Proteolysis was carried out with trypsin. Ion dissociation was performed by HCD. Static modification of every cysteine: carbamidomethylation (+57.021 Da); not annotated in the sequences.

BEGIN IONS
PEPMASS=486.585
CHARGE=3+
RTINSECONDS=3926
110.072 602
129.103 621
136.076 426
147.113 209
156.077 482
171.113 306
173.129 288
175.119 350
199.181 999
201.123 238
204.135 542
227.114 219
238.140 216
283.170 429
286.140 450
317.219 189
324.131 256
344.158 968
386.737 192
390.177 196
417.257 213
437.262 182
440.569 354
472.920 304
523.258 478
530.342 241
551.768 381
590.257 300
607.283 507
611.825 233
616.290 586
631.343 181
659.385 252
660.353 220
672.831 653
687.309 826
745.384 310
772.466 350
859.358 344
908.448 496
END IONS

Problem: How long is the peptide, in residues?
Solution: It has 13 residues.

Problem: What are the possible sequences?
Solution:
1. IIEGHYNGEQLGK [almost certain, 99%]

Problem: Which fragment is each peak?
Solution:
- y1, 147.11
- y2, 204.14
- y3, 317.22
- y6, 631.34
- y7, 745.38
- y8, 908.45
- y9²⁺, 523.26
- y10²⁺, 551.77
- y11²⁺, 616.29
- y12²⁺, 672.83
- y1-H2O, 129.10
- y11-H2O²⁺, 607.28
- a2, 199.18
- LG internal, 171.11
- EGH internal, 324.13
- H immonium, 110.07
- Y immonium, 136.08

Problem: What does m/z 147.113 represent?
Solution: Assignment for m/z 147.113: y1, i.e. the last residue (K), charge 1+.

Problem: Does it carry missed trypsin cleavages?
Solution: No missed cleavages.